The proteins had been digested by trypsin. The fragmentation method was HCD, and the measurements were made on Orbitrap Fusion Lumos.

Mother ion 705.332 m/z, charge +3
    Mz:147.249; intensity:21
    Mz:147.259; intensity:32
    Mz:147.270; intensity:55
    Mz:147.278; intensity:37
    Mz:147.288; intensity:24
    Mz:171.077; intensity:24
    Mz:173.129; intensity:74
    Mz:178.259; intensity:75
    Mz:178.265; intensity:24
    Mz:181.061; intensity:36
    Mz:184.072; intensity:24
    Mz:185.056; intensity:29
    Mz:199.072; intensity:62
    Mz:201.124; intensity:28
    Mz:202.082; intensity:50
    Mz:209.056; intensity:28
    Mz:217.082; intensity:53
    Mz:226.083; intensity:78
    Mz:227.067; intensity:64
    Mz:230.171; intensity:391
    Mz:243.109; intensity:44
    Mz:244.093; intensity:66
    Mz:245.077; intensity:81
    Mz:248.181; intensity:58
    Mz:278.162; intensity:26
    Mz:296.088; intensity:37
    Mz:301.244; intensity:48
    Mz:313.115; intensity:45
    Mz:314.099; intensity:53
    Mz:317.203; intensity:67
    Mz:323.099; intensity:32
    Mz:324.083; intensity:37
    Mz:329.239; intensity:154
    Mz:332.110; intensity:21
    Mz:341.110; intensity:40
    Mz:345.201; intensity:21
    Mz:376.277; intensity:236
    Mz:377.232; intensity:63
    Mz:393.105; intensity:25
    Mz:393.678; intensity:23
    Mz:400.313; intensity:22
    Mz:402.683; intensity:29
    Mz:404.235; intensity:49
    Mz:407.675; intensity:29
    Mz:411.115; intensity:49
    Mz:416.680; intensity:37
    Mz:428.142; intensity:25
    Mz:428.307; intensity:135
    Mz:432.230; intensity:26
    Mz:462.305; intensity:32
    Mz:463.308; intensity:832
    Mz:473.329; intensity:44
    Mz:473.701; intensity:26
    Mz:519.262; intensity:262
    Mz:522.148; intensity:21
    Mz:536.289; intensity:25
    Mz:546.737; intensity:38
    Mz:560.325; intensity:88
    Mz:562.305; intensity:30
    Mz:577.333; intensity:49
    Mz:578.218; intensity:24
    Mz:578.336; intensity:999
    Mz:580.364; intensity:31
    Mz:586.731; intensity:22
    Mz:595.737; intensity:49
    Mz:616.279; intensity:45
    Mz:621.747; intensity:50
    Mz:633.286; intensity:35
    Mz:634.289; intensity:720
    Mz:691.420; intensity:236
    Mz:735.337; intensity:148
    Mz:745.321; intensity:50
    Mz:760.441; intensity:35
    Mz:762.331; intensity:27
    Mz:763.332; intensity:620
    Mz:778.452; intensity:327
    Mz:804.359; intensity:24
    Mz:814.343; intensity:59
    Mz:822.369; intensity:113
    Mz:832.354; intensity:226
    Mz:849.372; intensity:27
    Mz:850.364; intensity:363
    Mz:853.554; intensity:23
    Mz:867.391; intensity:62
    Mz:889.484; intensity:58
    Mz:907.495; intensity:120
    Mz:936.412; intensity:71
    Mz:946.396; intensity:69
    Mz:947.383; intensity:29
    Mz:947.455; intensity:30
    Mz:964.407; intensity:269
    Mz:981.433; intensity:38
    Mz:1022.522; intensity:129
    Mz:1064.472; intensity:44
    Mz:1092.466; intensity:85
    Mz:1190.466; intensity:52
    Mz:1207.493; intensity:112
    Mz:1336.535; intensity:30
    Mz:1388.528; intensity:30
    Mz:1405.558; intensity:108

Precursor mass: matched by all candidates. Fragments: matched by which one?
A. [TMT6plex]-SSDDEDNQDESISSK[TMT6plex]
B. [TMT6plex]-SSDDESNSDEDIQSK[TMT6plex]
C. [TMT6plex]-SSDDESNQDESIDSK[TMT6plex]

[TMT6plex]-SSDDESNQDESIDSK[TMT6plex], listed as C. Looking at matched b and y ions, we get 7 for A, 9 for B and 17 for C.

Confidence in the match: 0.99
Peak labels: 376.277 is y1, 463.308 is y2, 578.336 is y3, 691.420 is y4, 778.452 is y5, 907.495 is y6, 1022.522 is y7, 317.203 is b1, 404.235 is b2, 519.262 is b3, 634.289 is b4, 763.332 is b5, 850.364 is b6, 964.407 is b7, 1092.466 is b8, 1207.493 is b9, 1336.535 is b10, 560.325 is y3-H2O, 760.441 is y5-H2O, 889.484 is y6-H2O, 616.279 is b4-H2O, 745.321 is b5-H2O, 832.354 is b6-H2O, 946.396 is b7-H2O, 947.383 is b7-NH3, 1190.466 is b9-NH3, 1405.558 is b11-H2O, 735.337 is a5, 822.369 is a6, 936.412 is a7, 1064.472 is a8, 173.129 is internal SI-CO, 184.072 is internal SN-H2O, 199.072 is internal ES-H2O, 201.124 is internal SI, 202.082 is internal SN, 217.082 is internal ES, 227.067 is internal DE-H2O, 243.109 is internal NQ, 244.093 is internal QD, 245.077 is internal DE, 314.099 is internal DES-H2O, 332.110 is internal DES, 230.171 is tag ion